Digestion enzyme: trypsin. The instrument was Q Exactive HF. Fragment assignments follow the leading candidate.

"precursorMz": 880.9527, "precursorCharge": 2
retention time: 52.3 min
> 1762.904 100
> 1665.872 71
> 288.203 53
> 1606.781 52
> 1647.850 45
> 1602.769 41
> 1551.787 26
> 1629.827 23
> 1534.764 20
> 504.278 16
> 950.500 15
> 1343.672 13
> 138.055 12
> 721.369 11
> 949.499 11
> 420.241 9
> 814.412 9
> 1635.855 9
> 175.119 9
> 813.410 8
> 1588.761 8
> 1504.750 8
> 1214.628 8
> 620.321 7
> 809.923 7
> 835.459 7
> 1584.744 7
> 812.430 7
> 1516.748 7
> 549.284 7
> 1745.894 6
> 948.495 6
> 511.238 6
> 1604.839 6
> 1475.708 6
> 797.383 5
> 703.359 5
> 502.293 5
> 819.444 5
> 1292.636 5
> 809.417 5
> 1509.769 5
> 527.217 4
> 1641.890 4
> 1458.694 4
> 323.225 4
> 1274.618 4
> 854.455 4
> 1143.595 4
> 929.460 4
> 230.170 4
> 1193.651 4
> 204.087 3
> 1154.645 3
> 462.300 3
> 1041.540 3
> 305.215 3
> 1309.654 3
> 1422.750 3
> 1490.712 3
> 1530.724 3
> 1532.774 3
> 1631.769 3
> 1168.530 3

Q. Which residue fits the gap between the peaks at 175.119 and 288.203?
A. Delta = 113.084; match: leucine or isoleucine (L/I) (residue mass 113.084).

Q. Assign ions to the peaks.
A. 175.12 is y1, 288.20 is y2, 305.22 is cleaved tag, 420.24 is b1, 504.28 is y4, 549.28 is b2, 620.32 is b3, 703.36 is b4-H2O, 721.37 is b4, 813.41 is y7, 814.41 is y7 M+1, 948.50 is b6

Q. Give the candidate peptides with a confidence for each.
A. (+304.21)-DEATLNPPDTDIR
Probability: 99%